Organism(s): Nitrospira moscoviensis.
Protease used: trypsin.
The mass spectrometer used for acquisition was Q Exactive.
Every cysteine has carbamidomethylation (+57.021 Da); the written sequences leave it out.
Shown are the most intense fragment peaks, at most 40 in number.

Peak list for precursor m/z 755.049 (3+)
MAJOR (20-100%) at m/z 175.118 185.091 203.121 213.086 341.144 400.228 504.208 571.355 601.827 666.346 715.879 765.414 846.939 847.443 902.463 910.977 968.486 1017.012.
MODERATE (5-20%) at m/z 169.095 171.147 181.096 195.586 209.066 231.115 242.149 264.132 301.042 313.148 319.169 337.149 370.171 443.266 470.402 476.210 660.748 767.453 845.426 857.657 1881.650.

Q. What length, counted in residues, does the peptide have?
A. 20 residues.

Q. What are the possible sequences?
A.
1) VMPDQYVVETSETGRPVSIR - 99%

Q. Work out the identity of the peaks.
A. y1 175.118; internal PD-CO 185.091; a2 203.121; internal PD 213.086; b2 231.115; internal PDQ 341.144; y8²⁺ 443.266; internal PDQY 504.208; y5 571.355; y11²⁺ 601.827; y12²⁺ 666.346; y13²⁺ 715.879; y14²⁺ 765.414; y7-NH3 767.453; y15²⁺ 846.939; y15²⁺ 13C 847.443; y16-NH3²⁺ 902.463; y16²⁺ 910.977; y17²⁺ 968.486; y18²⁺ 1017.012

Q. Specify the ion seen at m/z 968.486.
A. Assignment for m/z 968.486: y17²⁺, i.e. the last 17 residues (DQYVVETSETGRPVSIR), charge 2+.